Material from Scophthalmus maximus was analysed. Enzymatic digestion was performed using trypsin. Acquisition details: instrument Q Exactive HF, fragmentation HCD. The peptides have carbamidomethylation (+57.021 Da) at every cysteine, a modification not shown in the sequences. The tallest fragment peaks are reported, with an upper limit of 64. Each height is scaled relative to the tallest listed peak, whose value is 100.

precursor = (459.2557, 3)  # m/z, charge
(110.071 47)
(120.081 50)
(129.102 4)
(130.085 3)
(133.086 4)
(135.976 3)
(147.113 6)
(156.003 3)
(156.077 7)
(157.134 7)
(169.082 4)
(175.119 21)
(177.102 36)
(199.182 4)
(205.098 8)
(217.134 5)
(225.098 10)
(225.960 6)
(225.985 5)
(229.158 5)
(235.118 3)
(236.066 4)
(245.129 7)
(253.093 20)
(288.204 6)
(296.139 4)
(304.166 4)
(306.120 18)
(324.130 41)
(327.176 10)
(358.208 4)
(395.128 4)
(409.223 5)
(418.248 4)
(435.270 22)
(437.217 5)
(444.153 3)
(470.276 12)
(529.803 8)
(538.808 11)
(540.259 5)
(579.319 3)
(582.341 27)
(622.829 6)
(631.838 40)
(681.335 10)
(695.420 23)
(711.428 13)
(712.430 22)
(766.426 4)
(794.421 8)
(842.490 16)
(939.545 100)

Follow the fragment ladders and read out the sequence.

A neutral mass of 1374.745 Da follows from the precursor at m/z 459.2557 with charge 3+.

y series | from C-terminus | start H2O + H+ (19.018):
y1 175.119: +156.101 = R
y2 288.204: +113.085 = L/I
y3 435.270: +147.066 = F
y4 582.341: +147.071 = F
y5 695.420: +113.079 = L/I
y6 842.490: +147.070 = F
y7 939.545: +97.055 = P
MH+ exceeds the last y ion by 436.21, corresponding to a stretch of undetermined residues

b series, read from the N-terminus, starting from a proton (1.007):
b(n) 437.217: +436.210 = a stretch of undetermined residues
b(n) 681.335: +244.118 = tentatively F + P, or L/I + M, order unknown
b(n) 794.421: +113.086 = L/I

So far the sequence reads {436.210}PFLFFLR, with masses in place of the unread parts. Read L as L or I.

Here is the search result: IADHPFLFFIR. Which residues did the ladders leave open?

436.210 = IADH (calculated 436.207)
The whole peptide comes to 1374.745 Da, against 1374.745 measured.

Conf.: very high
Assigned peaks:
| m/z | ion |
|---|---|
| 110.071 | imm(H) |
| 120.081 | imm(F) |
| 157.134 | a2 |
| 175.119 | y1 |
| 217.134 | int(PF-CO) |
| 225.098 | int(DH-CO) |
| 235.118 | int(HP) |
| 245.129 | int(PF) |
| 253.093 | int(DH) |
| 288.204 | y2 |
| 324.130 | int(ADH) |
| 409.223 | a4 |
| 418.248 | y3-NH3 |
| 435.270 | y3 |
| 437.217 | b4 |
| 470.276 | y7++ |
| 538.808 | y8++ |
| 582.341 | y4 |
| 622.829 | y10-H2O++ |
| 631.838 | y10++ |
| 681.335 | b6 |
| 695.420 | y5 |
| 766.426 | a7 |
| 794.421 | b7 |
| 842.490 | y6 |
| 939.545 | y7 |